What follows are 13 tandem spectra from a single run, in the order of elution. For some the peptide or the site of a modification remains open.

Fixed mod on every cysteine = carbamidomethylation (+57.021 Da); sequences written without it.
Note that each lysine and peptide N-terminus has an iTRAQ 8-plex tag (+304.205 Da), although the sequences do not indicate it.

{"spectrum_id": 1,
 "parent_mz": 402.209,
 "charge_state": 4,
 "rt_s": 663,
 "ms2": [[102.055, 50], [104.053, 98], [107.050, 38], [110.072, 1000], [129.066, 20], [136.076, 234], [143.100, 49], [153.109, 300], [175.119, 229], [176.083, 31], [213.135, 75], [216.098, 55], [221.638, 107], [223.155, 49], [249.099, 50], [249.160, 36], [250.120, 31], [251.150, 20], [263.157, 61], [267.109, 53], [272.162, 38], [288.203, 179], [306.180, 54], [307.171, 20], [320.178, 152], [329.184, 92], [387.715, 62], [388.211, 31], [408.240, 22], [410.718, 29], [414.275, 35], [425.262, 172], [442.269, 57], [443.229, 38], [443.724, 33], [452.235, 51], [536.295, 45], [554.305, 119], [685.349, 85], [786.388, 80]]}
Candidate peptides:
* HTNYTMEHIR (99%)
Backbone bonds with an ion: 9 of 9
Order taken from the database: none
Fragment annotation:
- 102.055: immonium E
- 104.053: immonium M
- 110.072: immonium H
- 136.076: immonium Y
- 175.119: y1
- 213.135: y3^2+
- 216.098: TN internal
- 221.638: b1^2+
- 223.155: HI-CO internal
- 249.099: EH-H2O internal
- 251.150: HI internal
- 263.157: b2-H2O^2+
- 267.109: EH internal
- 272.162: b2^2+
- 288.203: y2
- 320.178: b3-H2O^2+
- 329.184: b3^2+
- 408.240: y3-NH3
- 410.718: b4^2+
- 414.275: a1
- 425.262: y3
- 442.269: b1
- 452.235: b5-H2O^2+
- 536.295: y4-H2O
- 554.305: y4
- 685.349: y5
- 786.388: y6

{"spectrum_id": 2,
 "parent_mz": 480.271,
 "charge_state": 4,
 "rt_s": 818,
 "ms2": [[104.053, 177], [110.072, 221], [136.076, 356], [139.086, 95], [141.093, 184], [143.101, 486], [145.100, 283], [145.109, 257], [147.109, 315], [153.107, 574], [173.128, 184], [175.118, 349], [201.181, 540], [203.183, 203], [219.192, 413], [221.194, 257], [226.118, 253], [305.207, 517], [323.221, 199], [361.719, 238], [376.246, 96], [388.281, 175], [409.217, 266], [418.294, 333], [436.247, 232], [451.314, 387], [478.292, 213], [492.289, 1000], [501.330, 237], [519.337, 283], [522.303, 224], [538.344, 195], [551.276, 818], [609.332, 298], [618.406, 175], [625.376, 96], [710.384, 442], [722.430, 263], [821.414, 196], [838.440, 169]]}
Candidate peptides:
* MDKPQTSIYAR (99%)
Backbone bonds with an ion: 9 of 10
Taxon: Ctenopharyngodon idella
Order taken from the database: Y9-A10
Fragment annotation:
- 104.053: immonium M
- 136.076: immonium Y
- 175.118: y1
- 409.217: y3
- 436.247: b1
- 492.289: b3^2+
- 522.303: y4
- 551.276: b2
- 609.332: y5
- 710.384: y6
- 821.414: y7-NH3
- 838.440: y7

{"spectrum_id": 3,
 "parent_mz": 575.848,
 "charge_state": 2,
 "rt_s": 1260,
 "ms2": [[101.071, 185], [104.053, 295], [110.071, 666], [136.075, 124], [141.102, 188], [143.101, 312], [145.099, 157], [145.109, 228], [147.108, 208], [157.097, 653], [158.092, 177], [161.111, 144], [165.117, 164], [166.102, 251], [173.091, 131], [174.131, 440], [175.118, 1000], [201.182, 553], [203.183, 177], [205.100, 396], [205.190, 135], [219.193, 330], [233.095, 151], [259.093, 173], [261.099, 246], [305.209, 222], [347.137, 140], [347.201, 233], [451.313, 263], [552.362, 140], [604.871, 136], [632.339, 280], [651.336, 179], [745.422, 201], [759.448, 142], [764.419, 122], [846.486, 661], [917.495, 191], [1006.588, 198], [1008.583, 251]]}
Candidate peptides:
* SCVIVIR (75%)
* SCVIVLR (15%)
Leucine and isoleucine cannot be told apart here.
Fragment annotation under the best match:
- 158.092: y1-NH3
- 175.118: y1
- 651.336: b3
- 759.448: y6
- 764.419: b4

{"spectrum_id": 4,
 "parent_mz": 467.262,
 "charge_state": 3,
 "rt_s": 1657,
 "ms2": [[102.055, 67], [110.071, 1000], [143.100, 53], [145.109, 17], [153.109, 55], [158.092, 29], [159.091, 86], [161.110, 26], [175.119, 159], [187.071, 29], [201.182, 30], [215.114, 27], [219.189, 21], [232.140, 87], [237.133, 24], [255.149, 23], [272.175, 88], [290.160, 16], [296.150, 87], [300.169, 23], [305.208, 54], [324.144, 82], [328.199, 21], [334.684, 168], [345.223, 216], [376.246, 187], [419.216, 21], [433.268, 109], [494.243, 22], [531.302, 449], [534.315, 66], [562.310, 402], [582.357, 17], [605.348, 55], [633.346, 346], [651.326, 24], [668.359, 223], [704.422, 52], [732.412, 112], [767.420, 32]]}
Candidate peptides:
* AGEAVHWLGR (99%)
Backbone bonds with an ion: 9 of 9
Order taken from the database: none
Fragment annotation:
- 102.055: immonium E
- 110.071: immonium H
- 158.092: y1-NH3
- 159.091: immonium W
- 175.119: y1
- 187.071: GE internal
- 215.114: y2-NH3
- 232.140: y2
- 237.133: VH internal
- 272.175: WL-CO internal
- 296.150: HW-CO internal
- 300.169: WL internal
- 324.144: HW internal
- 328.199: y3-NH3
- 334.684: y5^2+
- 345.223: y3
- 376.246: b1
- 433.268: b2
- 531.302: y4
- 534.315: a3
- 562.310: b3
- 605.348: a4
- 633.346: b4
- 651.326: y5-NH3
- 668.359: y5
- 704.422: a5
- 732.412: b5
- 767.420: y6

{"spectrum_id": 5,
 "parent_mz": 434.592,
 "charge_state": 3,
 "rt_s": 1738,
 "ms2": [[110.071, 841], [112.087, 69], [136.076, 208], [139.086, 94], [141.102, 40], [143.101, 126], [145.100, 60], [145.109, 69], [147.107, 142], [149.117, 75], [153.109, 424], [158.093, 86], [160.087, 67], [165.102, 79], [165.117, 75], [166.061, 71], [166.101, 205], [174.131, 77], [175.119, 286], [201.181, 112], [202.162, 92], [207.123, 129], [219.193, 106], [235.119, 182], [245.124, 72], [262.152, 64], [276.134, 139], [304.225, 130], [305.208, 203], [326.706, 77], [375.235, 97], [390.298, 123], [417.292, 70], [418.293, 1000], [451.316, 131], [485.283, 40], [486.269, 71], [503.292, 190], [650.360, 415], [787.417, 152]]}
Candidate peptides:
* LPHFQLSR (99%)
Backbone bonds with an ion: 7 of 7
Order taken from the database: none
Fragment annotation:
- 110.071: immonium H
- 112.087: immonium R-NH3
- 158.093: y1-NH3
- 175.119: y1
- 207.123: PH-CO internal
- 235.119: PH internal
- 245.124: y2-NH3
- 262.152: y2
- 276.134: FQ internal
- 326.706: b3^2+
- 375.235: y3
- 390.298: a1
- 418.293: b1
- 485.283: y4-H2O
- 486.269: y4-NH3
- 503.292: y4
- 650.360: y5
- 787.417: y6

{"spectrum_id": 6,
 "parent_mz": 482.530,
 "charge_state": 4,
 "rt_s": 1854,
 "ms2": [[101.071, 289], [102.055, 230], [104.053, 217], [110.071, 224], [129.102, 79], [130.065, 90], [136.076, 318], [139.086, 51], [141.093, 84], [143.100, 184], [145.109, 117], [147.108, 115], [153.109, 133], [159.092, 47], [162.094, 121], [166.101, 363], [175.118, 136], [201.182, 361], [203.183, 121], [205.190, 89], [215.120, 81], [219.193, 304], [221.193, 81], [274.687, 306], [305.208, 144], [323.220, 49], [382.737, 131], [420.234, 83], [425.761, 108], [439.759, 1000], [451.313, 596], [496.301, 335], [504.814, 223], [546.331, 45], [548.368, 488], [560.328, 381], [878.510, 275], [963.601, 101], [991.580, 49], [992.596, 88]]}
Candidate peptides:
* RGVFNIQMEPK (99%)
Backbone bonds with an ion: 6 of 10
Taxon: Ctenopharyngodon idella
Order taken from the database: R1-F4, M8-E9
Fragment annotation:
- 101.071: immonium Q
- 102.055: immonium E
- 104.053: immonium M
- 274.687: y2^2+
- 305.208: tag ion
- 382.737: b4^2+
- 439.759: b5^2+
- 451.313: y1
- 496.301: b6^2+
- 548.368: y2
- 560.328: b7^2+
- 878.510: b5
- 963.601: a6
- 991.580: b6

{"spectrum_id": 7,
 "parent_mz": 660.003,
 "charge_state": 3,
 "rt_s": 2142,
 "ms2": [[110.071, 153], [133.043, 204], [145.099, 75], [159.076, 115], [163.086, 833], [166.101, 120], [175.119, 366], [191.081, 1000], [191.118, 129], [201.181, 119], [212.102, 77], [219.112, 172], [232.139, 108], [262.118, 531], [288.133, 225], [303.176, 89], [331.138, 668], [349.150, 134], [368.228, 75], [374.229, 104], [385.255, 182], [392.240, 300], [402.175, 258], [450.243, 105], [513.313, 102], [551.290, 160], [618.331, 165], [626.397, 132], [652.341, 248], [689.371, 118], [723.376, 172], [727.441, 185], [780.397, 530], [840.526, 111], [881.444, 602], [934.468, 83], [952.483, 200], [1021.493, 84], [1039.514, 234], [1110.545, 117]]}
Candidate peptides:
* SPEACCELTLQPLR (99%)
Backbone bonds with an ion: 9 of 13
Order taken from the database: P2-E3, C5-E7, P12-L13
Fragment annotation:
- 133.043: immonium C(cam)
- 175.119: y1
- 368.228: y3-NH3
- 385.255: y3
- 392.240: b1
- 513.313: y4
- 618.331: b3
- 626.397: y5
- 689.371: b4
- 727.441: y6
- 840.526: y7

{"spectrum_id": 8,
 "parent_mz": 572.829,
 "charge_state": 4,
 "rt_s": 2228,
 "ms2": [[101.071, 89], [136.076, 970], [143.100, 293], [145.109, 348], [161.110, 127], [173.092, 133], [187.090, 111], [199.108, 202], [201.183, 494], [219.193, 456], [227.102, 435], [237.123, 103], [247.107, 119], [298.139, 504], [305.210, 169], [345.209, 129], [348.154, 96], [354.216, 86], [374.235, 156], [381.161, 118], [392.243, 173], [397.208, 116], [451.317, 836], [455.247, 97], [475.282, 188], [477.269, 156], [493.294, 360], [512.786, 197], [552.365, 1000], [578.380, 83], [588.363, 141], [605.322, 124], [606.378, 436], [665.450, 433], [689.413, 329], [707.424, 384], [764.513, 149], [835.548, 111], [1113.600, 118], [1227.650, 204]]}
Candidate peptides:
* STLTYTAANPEAVITK (99%)
Backbone bonds with an ion: 11 of 15
Order taken from the database: Y5-A8, P10-E11
Fragment annotation:
- 136.076: immonium Y
- 173.092: TA internal
- 199.108: PE-CO internal
- 227.102: PE internal
- 298.139: PEA internal
- 305.210: tag ion
- 392.243: b1
- 397.208: PEAV internal
- 451.317: y1
- 475.282: b2-H2O
- 493.294: b2
- 552.365: y2
- 578.380: a3
- 588.363: b3-H2O
- 606.378: b3
- 665.450: y3
- 689.413: b4-H2O
- 707.424: b4
- 764.513: y4
- 835.548: y5
- 1113.600: b8
- 1227.650: b9

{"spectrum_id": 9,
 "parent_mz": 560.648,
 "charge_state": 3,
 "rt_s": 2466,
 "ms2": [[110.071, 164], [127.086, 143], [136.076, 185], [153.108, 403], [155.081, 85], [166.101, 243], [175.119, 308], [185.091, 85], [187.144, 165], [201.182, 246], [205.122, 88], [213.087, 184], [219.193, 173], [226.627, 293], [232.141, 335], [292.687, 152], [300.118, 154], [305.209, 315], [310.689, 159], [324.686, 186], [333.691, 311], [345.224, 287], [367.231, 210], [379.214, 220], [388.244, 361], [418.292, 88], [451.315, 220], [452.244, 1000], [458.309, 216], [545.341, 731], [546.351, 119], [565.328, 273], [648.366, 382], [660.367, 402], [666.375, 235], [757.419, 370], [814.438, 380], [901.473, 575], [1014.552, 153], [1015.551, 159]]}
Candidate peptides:
* M(ox)LTLSGPDSIIGR (99%)
Backbone bonds with an ion: 12 of 12
Taxon: Ctenopharyngodon idella
Order taken from the database: none
Fragment annotation:
- 127.086: GP-CO internal
- 155.081: GP internal
- 175.119: y1
- 185.091: PD-CO internal
- 213.087: PD internal
- 232.141: y2
- 300.118: PDS internal
- 345.224: y3
- 379.214: y7^2+
- 452.244: b1
- 458.309: y4
- 545.341: y5
- 565.328: b2
- 648.366: b3-H2O
- 660.367: y6
- 666.375: b3
- 757.419: y7
- 814.438: y8
- 901.473: y9
- 1014.552: y10
- 1015.551: y10 M+1

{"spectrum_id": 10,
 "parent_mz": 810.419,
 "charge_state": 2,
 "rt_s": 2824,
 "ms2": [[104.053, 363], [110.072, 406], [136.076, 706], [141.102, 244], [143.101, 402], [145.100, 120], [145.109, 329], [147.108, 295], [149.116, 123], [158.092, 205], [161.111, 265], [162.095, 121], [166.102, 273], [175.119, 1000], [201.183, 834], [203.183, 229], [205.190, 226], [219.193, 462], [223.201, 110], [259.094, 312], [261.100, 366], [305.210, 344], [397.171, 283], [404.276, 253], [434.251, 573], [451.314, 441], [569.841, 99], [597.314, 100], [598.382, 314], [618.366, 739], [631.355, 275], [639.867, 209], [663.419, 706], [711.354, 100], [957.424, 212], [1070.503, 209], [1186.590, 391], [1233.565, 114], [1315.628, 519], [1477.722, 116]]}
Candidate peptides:
* EYNMDLYVLR (99%)
Backbone bonds with an ion: 7 of 9
Order taken from the database: M4-D5, V8-L9
Fragment annotation:
- 104.053: immonium M
- 136.076: immonium Y
- 158.092: y1-NH3
- 175.119: y1
- 305.210: tag ion
- 434.251: b1
- 597.314: b2
- 663.419: y5
- 711.354: b3
- 957.424: b5
- 1070.503: b6
- 1186.590: y9
- 1233.565: b7
- 1315.628: b8-NH3

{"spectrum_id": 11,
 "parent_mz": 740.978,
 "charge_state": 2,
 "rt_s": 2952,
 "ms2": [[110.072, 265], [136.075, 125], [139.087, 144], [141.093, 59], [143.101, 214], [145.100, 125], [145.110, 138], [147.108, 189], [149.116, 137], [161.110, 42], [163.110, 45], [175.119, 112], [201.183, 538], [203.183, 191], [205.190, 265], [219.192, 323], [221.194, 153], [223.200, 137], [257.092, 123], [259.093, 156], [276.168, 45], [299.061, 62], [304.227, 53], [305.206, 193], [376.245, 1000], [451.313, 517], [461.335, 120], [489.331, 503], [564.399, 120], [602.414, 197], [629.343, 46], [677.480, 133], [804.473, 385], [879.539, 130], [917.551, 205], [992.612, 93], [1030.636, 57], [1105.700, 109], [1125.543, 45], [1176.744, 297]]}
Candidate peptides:
* AIISDLIK (99%)
Backbone bonds with an ion: 6 of 7
Taxon: Ctenopharyngodon idella
Order taken from the database: S4-D5
Fragment annotation:
- 376.245: b1
- 451.313: y1
- 461.335: a2
- 489.331: b2
- 564.399: y2
- 602.414: b3
- 677.480: y3
- 804.473: b5
- 879.539: y5
- 917.551: b6
- 992.612: y6
- 1030.636: b7
- 1105.700: y7

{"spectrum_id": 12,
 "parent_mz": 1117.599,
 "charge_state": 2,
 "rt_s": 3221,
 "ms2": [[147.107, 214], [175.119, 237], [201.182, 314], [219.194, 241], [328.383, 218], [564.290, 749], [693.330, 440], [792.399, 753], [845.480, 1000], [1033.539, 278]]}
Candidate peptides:
* SGDEVLQIQDSALQGLTR (90%)
Backbone bonds with an ion: 6 of 17
Taxon: Ctenopharyngodon idella
Order taken from the database: S1-D3, L6-Q7, I8-D10, S11-T17
Fragment annotation:
- 175.119: y1
- 564.290: b3
- 693.330: b4
- 792.399: b5
- 845.480: y8
- 1033.539: b7

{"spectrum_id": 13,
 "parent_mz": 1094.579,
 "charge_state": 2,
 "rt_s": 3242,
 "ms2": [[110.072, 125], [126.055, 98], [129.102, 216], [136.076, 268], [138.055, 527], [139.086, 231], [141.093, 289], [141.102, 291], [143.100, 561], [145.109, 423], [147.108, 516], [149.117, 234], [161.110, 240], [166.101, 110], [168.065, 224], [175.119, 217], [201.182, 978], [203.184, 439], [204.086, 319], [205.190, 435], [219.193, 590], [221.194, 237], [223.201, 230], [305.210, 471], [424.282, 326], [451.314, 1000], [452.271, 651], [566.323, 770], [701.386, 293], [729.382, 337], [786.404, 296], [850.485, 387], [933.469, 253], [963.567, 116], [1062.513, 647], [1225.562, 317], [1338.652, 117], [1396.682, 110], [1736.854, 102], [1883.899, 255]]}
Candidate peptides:
* FNYGFEYLGVQDK (99%)
Backbone bonds with an ion: 9 of 12
Order taken from the database: G9-D12
Fragment annotation:
- 136.076: immonium Y
- 305.210: tag ion
- 424.282: a1
- 451.314: y1
- 452.271: b1
- 566.323: b2
- 701.386: a3
- 729.382: b3
- 786.404: b4
- 850.485: y5
- 933.469: b5
- 963.567: y6
- 1062.513: b6
- 1225.562: b7
- 1338.652: b8
- 1736.854: y12

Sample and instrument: Protease for the digest: trypsin. MS/MS acquired on Q Exactive.